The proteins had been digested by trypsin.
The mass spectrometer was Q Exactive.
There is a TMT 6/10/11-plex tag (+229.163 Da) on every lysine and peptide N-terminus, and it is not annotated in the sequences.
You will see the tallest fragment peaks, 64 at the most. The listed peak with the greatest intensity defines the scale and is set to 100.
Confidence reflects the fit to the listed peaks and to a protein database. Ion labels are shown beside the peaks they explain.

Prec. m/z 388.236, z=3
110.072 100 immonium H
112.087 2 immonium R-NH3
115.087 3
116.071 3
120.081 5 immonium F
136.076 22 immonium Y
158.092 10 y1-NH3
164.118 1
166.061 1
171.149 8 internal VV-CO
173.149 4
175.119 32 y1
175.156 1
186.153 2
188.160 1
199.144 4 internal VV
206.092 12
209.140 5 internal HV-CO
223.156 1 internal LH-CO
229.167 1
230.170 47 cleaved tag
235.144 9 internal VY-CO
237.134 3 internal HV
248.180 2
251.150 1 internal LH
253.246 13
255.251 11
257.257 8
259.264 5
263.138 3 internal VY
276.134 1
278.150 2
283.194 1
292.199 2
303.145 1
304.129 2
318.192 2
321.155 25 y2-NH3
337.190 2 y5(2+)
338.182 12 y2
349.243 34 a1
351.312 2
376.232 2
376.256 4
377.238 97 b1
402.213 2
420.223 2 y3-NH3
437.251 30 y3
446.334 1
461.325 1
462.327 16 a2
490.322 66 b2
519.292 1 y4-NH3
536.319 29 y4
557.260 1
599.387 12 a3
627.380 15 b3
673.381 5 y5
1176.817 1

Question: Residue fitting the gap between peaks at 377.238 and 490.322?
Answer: A difference of 113.084 is observed; it matches leucine or isoleucine (L/I), residue mass 113.084.

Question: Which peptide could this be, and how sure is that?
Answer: FLHVVYR
Posterior probability: 99%

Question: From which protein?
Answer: Lactoylglutathione lyase (KIW84_014887, A0A9D5BP06, Pisum sativum), residues 22 to 28; it is shared, with other genes numbering 1.